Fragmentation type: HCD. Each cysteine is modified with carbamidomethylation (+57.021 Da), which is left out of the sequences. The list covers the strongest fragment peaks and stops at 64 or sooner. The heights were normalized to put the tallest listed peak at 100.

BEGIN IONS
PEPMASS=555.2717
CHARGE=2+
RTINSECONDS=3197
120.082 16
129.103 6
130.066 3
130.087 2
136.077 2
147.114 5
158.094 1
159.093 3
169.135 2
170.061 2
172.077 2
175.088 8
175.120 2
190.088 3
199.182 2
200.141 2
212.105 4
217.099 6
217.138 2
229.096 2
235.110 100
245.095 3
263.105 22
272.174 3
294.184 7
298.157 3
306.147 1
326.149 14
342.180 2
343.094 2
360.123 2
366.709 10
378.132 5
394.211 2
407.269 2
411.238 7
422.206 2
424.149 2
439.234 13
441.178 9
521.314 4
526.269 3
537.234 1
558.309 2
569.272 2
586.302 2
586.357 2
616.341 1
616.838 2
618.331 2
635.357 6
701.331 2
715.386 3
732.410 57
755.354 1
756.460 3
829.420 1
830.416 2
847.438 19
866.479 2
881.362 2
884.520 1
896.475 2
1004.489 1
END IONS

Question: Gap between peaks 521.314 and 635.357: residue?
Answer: The distance between the peaks is 114.043, which fits the residue mass of asparagine (N), 114.043.

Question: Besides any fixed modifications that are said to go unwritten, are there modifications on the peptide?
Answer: No modifications to list.

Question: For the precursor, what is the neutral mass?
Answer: Subtract 1.00728 from the m/z and multiply the result by 2: 1108.529 Da.

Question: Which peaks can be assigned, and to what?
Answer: 147.114 = y1, 294.184 = y2, 407.269 = y3, 521.314 = y4, 635.357 = y5, 732.410 = y6, 366.709 = y6 2+, 847.438 = y7, 263.105 = b2, 378.132 = b3, 129.103 = y1-H2O, 130.087 = y1-NH3, 618.331 = y5-NH3, 715.386 = y6-NH3, 829.420 = y7-H2O, 830.416 = y7-NH3, 245.095 = b2-H2O, 360.123 = b3-H2O, 235.110 = a2, 212.105 = int PN, 229.096 = int NN, 326.149 = int PNN, 342.180 = int NNI, 439.234 = int PNNI, 441.178 = int DPNN, 586.302 = int PNNIF, 120.082 = F immonium

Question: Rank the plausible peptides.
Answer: DFDPNNIFK
Chance of being right: 99%

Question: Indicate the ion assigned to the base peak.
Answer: mz=235.110; ion=a2; description=the first 2 residues (DF), charge 1+, minus CO